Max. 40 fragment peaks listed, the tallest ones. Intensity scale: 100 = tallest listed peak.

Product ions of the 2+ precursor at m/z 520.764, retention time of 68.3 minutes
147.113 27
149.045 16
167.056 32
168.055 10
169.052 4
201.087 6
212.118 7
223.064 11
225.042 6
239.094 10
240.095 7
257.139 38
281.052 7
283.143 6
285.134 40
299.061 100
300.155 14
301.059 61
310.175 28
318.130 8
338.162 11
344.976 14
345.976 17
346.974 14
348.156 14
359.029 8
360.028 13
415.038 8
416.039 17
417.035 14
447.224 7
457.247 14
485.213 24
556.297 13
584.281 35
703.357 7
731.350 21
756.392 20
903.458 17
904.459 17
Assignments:
147.113  y1 +K
310.175  y2 +Y
457.247  y3 +F
756.392  y6 +AEV
903.458  y7 +F
285.134  b2 +HF
485.213  b4 +AE
584.281  b5 +V
731.350  b6 +F
338.162  b3-H2O
257.139  a2
703.357  a6
300.155  internal AEV
348.156  internal FAE
447.224  internal FAEV
904.459  y7 isotope
Leading candidate: HFAEVFYK, probability 99%
Modifications: none; Calculated mass: 1039.5127 Da; Bond coverage: 6 of 7; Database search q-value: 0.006; Peptide ends: one end was not made by the enzyme; Order not fixed by the main ion series: A3-E4

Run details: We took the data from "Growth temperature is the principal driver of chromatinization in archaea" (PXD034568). Sample conditions: organism: Methanomassiliicoccus luminyensis; strain: DSM 25720; material: cells; extract: whole cell extract; time: 10 days growth. The digestion used trypsin. Peptides were fragmented with HCD and the spectra were recorded on Q Exactive.